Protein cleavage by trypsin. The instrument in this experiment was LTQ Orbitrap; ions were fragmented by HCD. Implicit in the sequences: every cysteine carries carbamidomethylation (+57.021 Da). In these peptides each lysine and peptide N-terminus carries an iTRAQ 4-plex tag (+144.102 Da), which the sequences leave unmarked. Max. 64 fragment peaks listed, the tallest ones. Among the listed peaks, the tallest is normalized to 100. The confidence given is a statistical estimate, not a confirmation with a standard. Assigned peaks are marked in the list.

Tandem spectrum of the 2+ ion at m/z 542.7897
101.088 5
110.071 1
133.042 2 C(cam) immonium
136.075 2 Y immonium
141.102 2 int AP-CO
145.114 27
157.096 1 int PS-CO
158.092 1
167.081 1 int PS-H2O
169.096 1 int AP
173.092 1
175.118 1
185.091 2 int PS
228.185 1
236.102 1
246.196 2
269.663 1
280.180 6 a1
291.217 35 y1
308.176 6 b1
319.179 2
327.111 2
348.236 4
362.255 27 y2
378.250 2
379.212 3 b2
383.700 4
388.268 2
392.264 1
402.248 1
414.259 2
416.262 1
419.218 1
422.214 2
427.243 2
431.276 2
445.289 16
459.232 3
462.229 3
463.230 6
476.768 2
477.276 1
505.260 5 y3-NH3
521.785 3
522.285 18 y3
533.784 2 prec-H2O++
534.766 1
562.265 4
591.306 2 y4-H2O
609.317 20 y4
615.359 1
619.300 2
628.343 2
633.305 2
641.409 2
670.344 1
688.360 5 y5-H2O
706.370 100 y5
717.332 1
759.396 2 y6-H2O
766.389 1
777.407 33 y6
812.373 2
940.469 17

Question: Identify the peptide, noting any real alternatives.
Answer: {"YAPSCAK": "99%"}